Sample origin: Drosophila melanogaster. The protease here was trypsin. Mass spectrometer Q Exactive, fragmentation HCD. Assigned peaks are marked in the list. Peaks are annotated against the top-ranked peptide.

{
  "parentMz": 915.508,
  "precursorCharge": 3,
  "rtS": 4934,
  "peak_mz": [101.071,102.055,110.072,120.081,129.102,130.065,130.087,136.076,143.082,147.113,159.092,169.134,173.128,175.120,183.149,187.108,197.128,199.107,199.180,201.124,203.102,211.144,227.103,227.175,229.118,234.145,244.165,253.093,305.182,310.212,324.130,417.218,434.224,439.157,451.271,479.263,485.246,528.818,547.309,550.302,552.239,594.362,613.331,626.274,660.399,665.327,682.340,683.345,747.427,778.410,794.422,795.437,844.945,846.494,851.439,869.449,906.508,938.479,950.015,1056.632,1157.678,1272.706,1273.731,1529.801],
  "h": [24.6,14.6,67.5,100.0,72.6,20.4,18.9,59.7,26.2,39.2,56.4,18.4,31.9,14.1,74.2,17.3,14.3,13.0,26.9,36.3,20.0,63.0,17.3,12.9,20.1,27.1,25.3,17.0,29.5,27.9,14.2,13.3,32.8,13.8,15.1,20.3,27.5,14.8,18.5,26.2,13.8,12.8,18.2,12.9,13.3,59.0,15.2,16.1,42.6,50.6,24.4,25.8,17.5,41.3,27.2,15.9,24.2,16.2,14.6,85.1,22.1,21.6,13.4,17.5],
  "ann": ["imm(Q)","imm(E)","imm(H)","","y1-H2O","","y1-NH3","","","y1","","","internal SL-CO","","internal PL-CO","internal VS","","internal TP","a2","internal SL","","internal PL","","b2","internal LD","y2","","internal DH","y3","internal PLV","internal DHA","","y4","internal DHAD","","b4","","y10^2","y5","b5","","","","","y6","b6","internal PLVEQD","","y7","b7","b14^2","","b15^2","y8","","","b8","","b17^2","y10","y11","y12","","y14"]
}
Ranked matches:
  ILDHADLKPLVEQDTPIVSLIEASK (99%)
Modified residues: none | Chemical formula: C123H206N30O40 | Theoretical neutral mass: 2743.5008 Da | Precursor neutral mass: 2743.502 Da